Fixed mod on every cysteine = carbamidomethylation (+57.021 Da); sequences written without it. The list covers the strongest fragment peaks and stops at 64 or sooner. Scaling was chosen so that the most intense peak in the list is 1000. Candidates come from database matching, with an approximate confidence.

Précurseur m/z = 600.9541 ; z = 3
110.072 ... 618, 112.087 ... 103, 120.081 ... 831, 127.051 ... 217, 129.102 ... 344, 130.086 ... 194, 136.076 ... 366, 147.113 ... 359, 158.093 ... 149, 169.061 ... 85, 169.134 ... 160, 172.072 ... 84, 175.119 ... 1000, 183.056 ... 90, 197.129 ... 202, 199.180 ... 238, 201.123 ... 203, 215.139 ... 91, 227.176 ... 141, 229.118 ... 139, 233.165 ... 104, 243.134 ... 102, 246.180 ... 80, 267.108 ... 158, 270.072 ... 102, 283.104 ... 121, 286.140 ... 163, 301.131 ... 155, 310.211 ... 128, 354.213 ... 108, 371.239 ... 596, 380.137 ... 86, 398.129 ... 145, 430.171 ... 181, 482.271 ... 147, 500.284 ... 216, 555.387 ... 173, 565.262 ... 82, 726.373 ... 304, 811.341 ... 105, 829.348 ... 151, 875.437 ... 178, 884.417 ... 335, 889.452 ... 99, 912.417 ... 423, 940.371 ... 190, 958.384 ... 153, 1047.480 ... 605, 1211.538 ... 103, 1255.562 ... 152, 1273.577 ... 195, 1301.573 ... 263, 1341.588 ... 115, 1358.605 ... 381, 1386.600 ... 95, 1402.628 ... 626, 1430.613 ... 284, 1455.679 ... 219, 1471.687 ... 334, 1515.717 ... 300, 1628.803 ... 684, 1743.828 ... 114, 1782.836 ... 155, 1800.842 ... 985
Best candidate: unknown
Neutral mass: 1799.840 Da

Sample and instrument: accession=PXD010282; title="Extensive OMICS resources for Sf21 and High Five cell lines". Organisms in this study: Spodoptera frugiperda and Trichoplusia ni. Sample details: strain: Sf21; material: cells; extract: tryptic peptides, high pH reversed-phase prefractionated; method: MaxQuant Andromeda peak list, HCD FTMS. The sample was digested using trypsin. Processing: isotope clusters collapsed and converted to charge 1; other peaks left as measured.